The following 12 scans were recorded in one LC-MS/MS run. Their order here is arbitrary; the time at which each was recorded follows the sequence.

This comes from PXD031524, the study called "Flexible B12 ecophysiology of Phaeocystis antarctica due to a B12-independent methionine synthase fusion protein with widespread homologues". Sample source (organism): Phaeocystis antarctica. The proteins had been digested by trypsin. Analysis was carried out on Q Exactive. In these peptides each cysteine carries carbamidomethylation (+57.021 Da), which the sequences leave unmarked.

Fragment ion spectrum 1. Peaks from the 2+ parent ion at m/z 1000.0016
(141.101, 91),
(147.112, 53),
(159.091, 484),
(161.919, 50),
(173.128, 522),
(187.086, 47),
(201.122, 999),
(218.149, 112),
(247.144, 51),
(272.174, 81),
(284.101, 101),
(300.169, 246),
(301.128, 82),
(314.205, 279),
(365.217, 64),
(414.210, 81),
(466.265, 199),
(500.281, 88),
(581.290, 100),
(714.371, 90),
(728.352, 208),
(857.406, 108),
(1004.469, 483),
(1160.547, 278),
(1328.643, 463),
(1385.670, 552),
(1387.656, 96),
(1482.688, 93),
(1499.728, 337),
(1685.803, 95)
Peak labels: y1 +K 147.112; y2 +A 218.149; y3 +F 365.217; y4 +T 466.265; y5 +D 581.290; y6 +F 728.352; y7 +E 857.406; y8 +F 1004.469; y10 +GV 1160.547; y12 +PA 1328.643; y13 +G 1385.670; y14 +N 1499.728; y15 +W 1685.803; b2 +TV 201.122; b3 +I 314.205; b4 +W 500.281; y14-NH3 1482.688; a2 173.128; internal-VF 247.144; internal-IW-CO 272.174; internal-IW 300.169; internal-WN 301.128; internal-IWN 414.210; immonium W 159.091
Rank 1: TVIWNGPAGVFEFDTFAK
Confidence: secure
Alternative assignments: none
Retention time: 115.5 min

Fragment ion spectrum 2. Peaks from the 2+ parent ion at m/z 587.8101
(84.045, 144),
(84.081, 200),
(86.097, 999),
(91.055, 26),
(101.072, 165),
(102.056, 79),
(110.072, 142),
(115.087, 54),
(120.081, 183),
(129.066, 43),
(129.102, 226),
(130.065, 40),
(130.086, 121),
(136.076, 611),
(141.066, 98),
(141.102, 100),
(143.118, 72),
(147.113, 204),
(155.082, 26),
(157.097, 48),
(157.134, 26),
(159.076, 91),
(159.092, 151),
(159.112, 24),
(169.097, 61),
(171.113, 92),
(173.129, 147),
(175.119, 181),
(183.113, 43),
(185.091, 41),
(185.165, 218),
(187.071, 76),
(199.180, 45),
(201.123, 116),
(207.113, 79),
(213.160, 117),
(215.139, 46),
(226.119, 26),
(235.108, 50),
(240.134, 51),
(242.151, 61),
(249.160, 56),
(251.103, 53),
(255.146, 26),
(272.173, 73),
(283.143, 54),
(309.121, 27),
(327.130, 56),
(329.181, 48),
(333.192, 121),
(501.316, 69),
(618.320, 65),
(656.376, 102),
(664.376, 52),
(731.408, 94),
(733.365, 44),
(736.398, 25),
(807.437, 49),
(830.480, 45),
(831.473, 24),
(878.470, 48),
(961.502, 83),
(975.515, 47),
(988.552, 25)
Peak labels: y1 +K 147.113; y2 +W 333.192; y5 +EGV 618.320; y6 +I 731.408; y7 +V 830.480; y9 +GT 988.552; b2 +AD 187.071; y1-H2O 129.102; y1-NH3 130.086; b4-H2O 327.130; a2 159.076; immonium E-H2O 84.045; immonium K-NH3 84.081; immonium L/I 86.097; immonium E 102.056; immonium W 159.092
Rank 1: ADGTVIEGVWK
Confidence: secure
Alternative assignments: none
Retention time: 57.3 min

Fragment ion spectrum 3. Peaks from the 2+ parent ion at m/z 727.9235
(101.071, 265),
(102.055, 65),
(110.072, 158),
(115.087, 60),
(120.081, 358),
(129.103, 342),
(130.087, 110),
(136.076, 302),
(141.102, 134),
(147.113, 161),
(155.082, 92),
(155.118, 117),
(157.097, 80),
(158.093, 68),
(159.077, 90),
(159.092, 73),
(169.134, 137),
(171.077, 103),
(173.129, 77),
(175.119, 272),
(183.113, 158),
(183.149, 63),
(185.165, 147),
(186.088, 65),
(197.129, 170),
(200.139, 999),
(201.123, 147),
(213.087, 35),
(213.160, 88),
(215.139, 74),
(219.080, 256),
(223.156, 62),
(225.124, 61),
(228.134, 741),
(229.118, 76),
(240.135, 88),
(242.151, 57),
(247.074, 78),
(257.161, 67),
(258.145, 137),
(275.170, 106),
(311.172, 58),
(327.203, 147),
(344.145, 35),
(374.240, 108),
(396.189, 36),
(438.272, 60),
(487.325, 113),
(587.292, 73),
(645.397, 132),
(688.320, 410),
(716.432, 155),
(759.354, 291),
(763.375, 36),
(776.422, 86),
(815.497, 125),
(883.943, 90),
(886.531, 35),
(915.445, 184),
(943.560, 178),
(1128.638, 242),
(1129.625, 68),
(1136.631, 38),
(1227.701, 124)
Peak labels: y1 +K 147.113; y2 +Q 275.170; y3 +V 374.240; y4 +L 487.325; y6 +SA 645.397; y7 +A 716.432; y8 +V 815.497; y9 +A 886.531; y10 +G 943.560; y12 +GQ 1128.638; y13 +V 1227.701; b2 +NI 228.134; b3 +V 327.203; y1-H2O 129.103; y1-NH3 130.087; y2-H2O 257.161; y2-NH3 258.145; a2 200.139; internal-AVA 242.151; immonium Q 101.071
Rank 1: NIVGQGAVASALVQK
Confidence: secure
Alternative assignments: none
Retention time: 54.6 min

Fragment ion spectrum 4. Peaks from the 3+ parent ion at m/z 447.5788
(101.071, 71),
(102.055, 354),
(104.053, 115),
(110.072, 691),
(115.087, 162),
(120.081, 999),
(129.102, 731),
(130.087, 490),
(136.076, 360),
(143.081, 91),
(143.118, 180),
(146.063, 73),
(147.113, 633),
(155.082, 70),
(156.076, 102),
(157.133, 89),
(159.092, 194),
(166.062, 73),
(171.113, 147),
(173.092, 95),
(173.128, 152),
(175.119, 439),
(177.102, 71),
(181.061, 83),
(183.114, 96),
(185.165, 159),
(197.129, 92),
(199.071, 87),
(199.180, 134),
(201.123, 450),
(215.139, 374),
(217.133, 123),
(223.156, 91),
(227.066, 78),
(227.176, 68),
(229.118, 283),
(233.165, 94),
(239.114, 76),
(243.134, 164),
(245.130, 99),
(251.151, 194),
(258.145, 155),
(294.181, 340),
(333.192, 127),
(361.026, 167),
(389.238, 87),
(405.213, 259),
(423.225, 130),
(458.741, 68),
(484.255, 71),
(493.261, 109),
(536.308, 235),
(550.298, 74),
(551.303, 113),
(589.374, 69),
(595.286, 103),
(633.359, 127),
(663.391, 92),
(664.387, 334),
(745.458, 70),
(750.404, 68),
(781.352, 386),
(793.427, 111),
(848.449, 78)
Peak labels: y1 +K 147.113; y3 +LE 389.238; y4 +F 536.308; y5 +P 633.359; y7 +TN 848.449; y8^2 +H 493.261; b2 +LE 243.134; y1-H2O 129.102; y1-NH3 130.087; y2-H2O 258.145; y8-H2O^2 484.255; a2 215.139; immonium E 102.055; immonium H 110.072; immonium F 120.081
Rank 1: LELHTNPFLEK
Confidence: secure
Alternative assignments: none
Retention time: 57.9 min

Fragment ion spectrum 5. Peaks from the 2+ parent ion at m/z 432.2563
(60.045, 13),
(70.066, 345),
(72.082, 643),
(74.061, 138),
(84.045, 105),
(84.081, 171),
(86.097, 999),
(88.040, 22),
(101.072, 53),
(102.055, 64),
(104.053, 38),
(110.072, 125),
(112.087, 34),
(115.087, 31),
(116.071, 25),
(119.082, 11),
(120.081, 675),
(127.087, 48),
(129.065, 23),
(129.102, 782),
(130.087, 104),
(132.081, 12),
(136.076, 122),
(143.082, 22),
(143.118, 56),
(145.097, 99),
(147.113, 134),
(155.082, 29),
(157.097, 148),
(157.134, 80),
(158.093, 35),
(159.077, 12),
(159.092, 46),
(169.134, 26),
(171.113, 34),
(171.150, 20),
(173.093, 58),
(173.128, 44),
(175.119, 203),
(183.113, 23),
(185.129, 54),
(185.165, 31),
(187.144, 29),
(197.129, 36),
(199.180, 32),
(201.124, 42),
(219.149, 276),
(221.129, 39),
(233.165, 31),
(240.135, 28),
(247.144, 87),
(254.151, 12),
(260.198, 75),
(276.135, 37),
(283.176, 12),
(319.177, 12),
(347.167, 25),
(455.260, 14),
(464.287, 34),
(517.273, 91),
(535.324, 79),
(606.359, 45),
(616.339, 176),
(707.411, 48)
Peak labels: y1 +K 147.113; y2 +L 260.198; y4 +GF 464.287; y5 +A 535.324; y6 +A 606.359; y7 +T 707.411; b2 +GV 157.097; y1-NH3 130.087; b3-H2O 240.135; a2 129.102; internal-AG-CO 101.072; internal-AA-CO 115.087; internal-AG 129.065; internal-AA 143.082; internal-TA-CO 145.097; internal-TA-H2O 155.082; internal-TA 173.093; internal-VT-CO 173.128; internal-VT-H2O 183.113; internal-VT 201.124; internal-AGF 276.135; immonium V 72.082; immonium T 74.061; immonium K-NH3 84.081; immonium L/I 86.097; immonium F 120.081
Rank 1: GVTAAGFLK
Confidence: probable
Alternative assignments: none
Retention time: 45.7 min

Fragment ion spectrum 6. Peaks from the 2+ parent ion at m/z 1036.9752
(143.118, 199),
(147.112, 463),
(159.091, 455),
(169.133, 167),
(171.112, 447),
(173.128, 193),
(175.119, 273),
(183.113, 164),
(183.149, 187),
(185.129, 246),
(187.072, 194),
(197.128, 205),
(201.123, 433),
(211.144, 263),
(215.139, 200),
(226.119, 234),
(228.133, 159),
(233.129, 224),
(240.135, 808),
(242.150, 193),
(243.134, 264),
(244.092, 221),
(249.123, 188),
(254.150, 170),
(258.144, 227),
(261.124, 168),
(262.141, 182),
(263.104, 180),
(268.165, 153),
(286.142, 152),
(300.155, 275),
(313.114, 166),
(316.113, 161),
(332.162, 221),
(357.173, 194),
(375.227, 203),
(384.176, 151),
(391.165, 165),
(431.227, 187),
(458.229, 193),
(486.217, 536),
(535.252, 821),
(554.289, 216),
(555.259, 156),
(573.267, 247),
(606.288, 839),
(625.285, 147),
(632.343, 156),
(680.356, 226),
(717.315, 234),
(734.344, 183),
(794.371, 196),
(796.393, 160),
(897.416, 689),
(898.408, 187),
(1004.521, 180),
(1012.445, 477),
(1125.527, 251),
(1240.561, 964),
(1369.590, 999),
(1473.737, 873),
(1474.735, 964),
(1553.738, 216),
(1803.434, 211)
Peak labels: y1 +K 147.112; y2 +D 262.141; y3 +L 375.227; y4 +C 535.252; y5 +A 606.288; y6 +Q 734.344; y7 +Y 897.416; y8 +D 1012.445; y9 +L 1125.527; y10 +D 1240.561; y11 +E 1369.590; y13 +AL 1553.738; b3 +GSI 258.144; y6-NH3 717.315; b3-H2O 240.135; b6-H2O 573.267; internal-DAL 300.155
Rank 1: GSIFDALEDLDYQACLDK
Confidence: secure
Alternative assignments: none
Retention time: 107.2 min

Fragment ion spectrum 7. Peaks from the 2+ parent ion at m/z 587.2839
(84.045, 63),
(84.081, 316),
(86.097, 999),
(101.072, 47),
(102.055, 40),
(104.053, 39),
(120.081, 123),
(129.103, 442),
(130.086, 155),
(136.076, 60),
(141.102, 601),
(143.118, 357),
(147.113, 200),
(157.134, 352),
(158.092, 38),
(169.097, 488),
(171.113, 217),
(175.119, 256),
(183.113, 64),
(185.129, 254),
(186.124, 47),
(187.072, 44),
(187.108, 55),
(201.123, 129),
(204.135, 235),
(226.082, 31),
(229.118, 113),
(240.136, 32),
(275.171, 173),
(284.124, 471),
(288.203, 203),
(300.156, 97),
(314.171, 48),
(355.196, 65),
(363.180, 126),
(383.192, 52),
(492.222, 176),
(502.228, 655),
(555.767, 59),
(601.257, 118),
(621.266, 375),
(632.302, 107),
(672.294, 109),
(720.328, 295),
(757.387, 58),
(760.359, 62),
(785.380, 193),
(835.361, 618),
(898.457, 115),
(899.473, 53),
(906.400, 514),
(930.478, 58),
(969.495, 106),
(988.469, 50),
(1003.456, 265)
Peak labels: y1 +R 175.119; y3 +GM 363.180; y4 +E 492.222; y5 +E 621.266; y6 +V 720.328; y7 +D 835.361; y8 +A 906.400; y9 +P 1003.456; y9^2 502.228; b2 +VA 171.113; y1-NH3 158.092; a2 143.118; internal-APA 240.136; internal-PAD 284.124; internal-PADV 383.192; immonium E-H2O 84.045; immonium E 102.055; immonium M 104.053
Rank 1: VAPADVEEGMR
Confidence: secure
Alternative assignments: none
Retention time: 31.9 min

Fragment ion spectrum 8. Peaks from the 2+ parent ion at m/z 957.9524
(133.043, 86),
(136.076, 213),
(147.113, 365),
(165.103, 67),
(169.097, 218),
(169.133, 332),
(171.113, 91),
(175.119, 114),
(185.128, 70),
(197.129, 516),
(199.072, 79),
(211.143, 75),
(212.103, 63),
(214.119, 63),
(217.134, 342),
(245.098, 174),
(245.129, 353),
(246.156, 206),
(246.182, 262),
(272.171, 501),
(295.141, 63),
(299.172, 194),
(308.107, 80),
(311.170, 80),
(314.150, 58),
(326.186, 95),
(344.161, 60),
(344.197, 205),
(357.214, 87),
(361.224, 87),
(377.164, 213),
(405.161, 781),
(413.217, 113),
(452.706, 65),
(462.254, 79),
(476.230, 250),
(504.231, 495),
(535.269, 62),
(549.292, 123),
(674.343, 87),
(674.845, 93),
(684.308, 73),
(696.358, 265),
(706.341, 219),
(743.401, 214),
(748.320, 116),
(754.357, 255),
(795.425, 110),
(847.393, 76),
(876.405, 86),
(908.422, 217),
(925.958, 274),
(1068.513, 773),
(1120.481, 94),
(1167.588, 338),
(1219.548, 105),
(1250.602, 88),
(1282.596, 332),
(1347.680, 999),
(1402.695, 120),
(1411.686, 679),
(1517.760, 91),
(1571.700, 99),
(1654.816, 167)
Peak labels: y1 +K 147.113; y2 +V 246.182; y4 +SE 462.254; y5 +S 549.292; y6 +F 696.358; y7 +V 795.425; y10 +GSE 1068.513; y11 +V 1167.588; y13 +PM[+15.9949] 1411.686; y13^2 706.341; y14 +C 1571.700; y16^2 +PF 908.422; b2 +VP 197.129; b3 +F 344.197; b4 +C 504.231; b6 +PM[+15.9949] 748.320; b7 +V 847.393; b10 +GSE 1120.481; b11 +V 1219.548; y3-H2O 357.214; y13-CH4SO 1347.680; y13-CH4SO^2 674.343; b3-H2O 326.186; a2 169.133; a4 476.230; prec-CH4SO^2 925.958; internal-PF-CO 217.134; internal-PM[+15.9949] 245.098; internal-PF 245.129; internal-FC 308.107; internal-PM[+15.9949]V 344.161; internal-PFC 405.161; immonium C(cam) 133.043; y13-CH4SO^2 isotope 674.845
Rank 1: VPFCPM[+15.9949]VGSEVFSSEVK
Confidence: secure
Alternative assignments: none
Retention time: 74.3 min

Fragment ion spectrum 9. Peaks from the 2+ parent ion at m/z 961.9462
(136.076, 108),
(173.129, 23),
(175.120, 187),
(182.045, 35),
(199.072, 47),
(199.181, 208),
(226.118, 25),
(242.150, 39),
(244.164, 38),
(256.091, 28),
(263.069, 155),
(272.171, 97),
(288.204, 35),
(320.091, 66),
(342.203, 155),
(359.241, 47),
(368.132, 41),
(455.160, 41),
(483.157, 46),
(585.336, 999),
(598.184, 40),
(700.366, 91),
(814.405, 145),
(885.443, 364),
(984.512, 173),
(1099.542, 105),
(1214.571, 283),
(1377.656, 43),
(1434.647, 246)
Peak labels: y1 +R 175.120; y2 +L 288.204; y3 +A 359.241; y5 +PE 585.336; y6 +D 700.366; y7 +N 814.405; y8 +A 885.443; y9 +V 984.512; y10 +D 1099.542; y11 +D 1214.571; y13 +GY 1434.647; b3 +LID 342.203; a2 199.181; internal-DM[+15.9949] 263.069; internal-DM[+15.9949]G 320.091; internal-DM[+15.9949]GY 483.157; immonium Y 136.076
Rank 1: LIDM[+15.9949]GYDDVANDPEALR
Confidence: secure
Alternative assignments: none
Retention time: 56.8 min

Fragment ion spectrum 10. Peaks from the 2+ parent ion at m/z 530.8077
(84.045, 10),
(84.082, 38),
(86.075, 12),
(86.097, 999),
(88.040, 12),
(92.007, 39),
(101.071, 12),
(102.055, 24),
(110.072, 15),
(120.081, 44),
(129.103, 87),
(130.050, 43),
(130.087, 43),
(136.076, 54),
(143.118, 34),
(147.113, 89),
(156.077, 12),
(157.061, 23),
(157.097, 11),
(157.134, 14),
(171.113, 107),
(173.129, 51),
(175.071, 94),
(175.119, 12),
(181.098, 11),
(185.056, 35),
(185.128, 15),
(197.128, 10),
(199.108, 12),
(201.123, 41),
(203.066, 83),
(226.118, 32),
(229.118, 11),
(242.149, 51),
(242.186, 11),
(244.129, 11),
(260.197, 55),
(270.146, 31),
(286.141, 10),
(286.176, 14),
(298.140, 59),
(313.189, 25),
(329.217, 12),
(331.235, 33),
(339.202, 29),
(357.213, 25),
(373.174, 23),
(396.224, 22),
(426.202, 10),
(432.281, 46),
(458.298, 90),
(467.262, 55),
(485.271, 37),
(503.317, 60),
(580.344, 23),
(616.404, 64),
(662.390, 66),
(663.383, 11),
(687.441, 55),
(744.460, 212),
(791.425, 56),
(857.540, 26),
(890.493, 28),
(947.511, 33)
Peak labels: y1 +K 147.113; y2 +I 260.197; y4 +PT 458.298; y6 +GF 662.390; y7 +E 791.425; y7^2 396.224; y8 +V 890.493; y9 +G 947.511; b2 +IG 171.113; y1-H2O 129.103; y1-NH3 130.087; a2 143.118; a3 242.186; internal-GV 157.097; internal-PT-H2O 181.098; internal-PT 199.108; internal-VE-CO 201.123; internal-VE 229.118; internal-GVE 286.141; immonium E-H2O 84.045; immonium K-NH3 84.082; immonium L/I 86.097; immonium E 102.055; immonium F 120.081
Rank 1: IGVEGFPTIK
Confidence: secure
Alternative assignments: none
Retention time: 63.5 min

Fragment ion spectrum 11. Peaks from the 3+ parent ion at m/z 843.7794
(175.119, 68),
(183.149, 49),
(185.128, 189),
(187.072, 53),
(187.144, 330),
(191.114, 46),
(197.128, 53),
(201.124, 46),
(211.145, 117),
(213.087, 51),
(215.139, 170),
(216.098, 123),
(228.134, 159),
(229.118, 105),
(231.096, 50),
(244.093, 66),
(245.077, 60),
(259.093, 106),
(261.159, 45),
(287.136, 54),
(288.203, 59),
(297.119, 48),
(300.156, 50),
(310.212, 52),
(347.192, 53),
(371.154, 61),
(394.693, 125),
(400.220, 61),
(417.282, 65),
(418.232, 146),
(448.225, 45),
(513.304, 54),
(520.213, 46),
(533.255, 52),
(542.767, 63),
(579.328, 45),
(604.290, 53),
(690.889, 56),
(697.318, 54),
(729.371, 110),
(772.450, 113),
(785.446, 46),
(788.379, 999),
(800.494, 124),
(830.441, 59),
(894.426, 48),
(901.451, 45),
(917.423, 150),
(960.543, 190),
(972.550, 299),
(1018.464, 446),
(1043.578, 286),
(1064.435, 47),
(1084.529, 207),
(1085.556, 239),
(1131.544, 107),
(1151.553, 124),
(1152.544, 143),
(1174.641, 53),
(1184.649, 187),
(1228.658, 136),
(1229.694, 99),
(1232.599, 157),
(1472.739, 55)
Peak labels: y3 +AEK 347.192; y4 +A 418.232; y5 +D 533.255; y6 +A 604.290; y8 +PS 788.379; y8^2 394.693; y9 +E 917.423; y10 +T 1018.464; y11 +I 1131.544; y12 +T 1232.599; b2 +IA 185.128; b4 +SQ 400.220; b5 +L 513.304; b7 +TD 729.371; b11 1184.649; b13-H2O^2 690.889; internal-ASQ 287.136; internal-PSAD 371.154
Rank 1: IASQLTDLKDVITITEPSADAAEK
Confidence: secure
Alternative assignments: none
Retention time: 87.4 min

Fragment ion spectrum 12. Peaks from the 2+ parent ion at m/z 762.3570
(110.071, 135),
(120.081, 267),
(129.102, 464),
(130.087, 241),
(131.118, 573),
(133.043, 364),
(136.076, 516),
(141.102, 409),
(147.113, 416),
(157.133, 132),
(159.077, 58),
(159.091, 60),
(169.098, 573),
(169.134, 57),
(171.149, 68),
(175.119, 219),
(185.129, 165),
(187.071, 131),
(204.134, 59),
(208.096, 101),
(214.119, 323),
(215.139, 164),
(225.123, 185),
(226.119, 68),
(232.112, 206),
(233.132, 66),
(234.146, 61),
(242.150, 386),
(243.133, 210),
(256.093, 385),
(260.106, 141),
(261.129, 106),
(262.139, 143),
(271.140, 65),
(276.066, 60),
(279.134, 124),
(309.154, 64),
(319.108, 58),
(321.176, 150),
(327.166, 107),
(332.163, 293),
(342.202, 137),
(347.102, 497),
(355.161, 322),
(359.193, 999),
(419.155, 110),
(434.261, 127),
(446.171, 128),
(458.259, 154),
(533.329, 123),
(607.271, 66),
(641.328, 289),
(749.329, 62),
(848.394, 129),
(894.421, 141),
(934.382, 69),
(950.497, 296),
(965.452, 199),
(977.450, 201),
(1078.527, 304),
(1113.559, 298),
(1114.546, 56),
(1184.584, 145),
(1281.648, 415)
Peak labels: y1 +K 147.113; y2 +D 262.139; y3 +P 359.193; y4 +V 458.259; y8 894.421; y9 +A 965.452; b2 +AD 187.071; b3 +C 347.102; b4 +V 446.171; y1-H2O 129.102; y1-NH3 130.087; a2 159.077; a3 319.108; immonium C(cam) 133.043; immonium Y 136.076
Rank 1: ADCVIADASYVPDK
Confidence: secure
Alternative assignments: none
Retention time: 47.4 min